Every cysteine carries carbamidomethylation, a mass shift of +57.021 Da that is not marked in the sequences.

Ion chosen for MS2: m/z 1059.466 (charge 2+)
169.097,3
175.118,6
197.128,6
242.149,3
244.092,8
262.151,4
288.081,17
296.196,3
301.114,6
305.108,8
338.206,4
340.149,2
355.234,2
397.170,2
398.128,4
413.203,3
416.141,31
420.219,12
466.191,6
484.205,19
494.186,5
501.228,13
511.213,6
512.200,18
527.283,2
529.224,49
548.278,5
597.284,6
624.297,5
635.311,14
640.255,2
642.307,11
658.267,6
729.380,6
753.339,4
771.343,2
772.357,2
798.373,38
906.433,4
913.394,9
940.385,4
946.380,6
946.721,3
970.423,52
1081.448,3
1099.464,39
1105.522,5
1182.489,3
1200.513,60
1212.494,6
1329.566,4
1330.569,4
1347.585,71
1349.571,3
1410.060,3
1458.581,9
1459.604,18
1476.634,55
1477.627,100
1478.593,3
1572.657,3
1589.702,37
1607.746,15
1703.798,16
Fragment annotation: 175.118 is y1 +R, 262.151 is y2 +S, 420.219 is y4 +GT, 548.278 is y5 +Q, 635.311 is y6 +S, 798.373 is y7 +Y, 913.394 is y8 +D, 970.423 is y9 +G, 1099.464 is y10 +E, 1200.513 is y11 +T, 1347.585 is y12 +F, 1476.634 is y13 +E, 1589.702 is y14 +I, 288.081 is b3 +DGD, 416.141 is b4 +Q, 529.224 is b5 +L, 642.307 is b6 +I, 771.343 is b7 +E, 1081.448 is y10-H2O, 1182.489 is y11-H2O, 1329.566 is y12-H2O, 1330.569 is y12-NH3, 1459.604 is y13-NH3, 1572.657 is y14-NH3, 398.128 is b4-H2O, 511.213 is b5-H2O, 512.200 is b5-NH3, 624.297 is b6-H2O, 753.339 is b7-H2O, 501.228 is a5, 242.149 is int(QL), 244.092 is int(DQ), 301.114 is int(GDQ), 355.234 is int(QLI), 494.186 is int(DYSQ)
Proposed sequence: DGDQLIEFTEGDYSQGTSR
Confidence: 0.99
Alternative assignments: nothing close
Mods: none
Formula: C88H132N24O37
Theoretical neutral mass: 2116.9185 Da
Explained intensity: 71%
Protein match: Guanylate kinase-like domain-containing protein (SMACR_02140, A0A8S8ZYM6)
Residues: 683-701
Taxon: Sordaria macrospora
Residues whose order the peaks leave open: D1-D3, G16-T17

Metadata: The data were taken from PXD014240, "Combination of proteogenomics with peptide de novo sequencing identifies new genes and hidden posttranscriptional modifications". This one is from Sordaria macrospora. Recorded for this sample: strain: R19027 (wild type); genotype: wild type; genome: PRJNA391581; material: mycelium; time: 7 days; medium: BMM liquid medium; method: trypsin digestion, pH 8. Proteolytic enzyme: trypsin.